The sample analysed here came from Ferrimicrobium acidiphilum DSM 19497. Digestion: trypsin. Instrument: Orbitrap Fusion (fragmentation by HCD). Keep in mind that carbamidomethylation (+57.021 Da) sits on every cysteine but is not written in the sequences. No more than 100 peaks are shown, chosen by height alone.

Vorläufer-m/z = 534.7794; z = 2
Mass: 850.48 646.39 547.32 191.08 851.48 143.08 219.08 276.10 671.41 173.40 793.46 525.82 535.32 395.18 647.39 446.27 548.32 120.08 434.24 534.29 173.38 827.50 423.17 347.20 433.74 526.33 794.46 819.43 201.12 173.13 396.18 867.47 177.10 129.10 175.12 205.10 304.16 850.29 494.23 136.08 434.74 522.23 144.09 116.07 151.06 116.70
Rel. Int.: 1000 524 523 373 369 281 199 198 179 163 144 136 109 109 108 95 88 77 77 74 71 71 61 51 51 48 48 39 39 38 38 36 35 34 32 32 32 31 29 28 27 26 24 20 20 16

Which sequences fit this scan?
SMGFVTVTAR [near certain, 99%]

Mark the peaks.
| m/z | ion |
|---|---|
| 175.12 | y1 |
| 347.20 | y3 |
| 446.27 | y4 |
| 547.32 | y5 |
| 646.39 | y6 |
| 793.46 | y7 |
| 850.48 | y8 |
| 219.08 | b2 |
| 276.10 | b3 |
| 423.17 | b4 |
| 522.23 | b5 |
| 191.08 | a2 |
| 395.18 | a4 |
| 173.13 | internal VT-CO |
| 177.10 | internal GF-CO |
| 201.12 | internal VT |
| 205.10 | internal GF |
| 304.16 | internal GFV |
| 120.08 | F immonium |
| 396.18 | a4 M+1 |
| 548.32 | y5 M+1 |
| 647.39 | y6 M+1 |
| 794.46 | y7 M+1 |
| 851.48 | y8 M+1 |

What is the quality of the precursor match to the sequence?
Calculation gives m/z 534.7790, hence an error of +0.8 ppm.

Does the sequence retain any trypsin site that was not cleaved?
The peptide contains none.

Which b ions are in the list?
b2, b3, b4 and b5.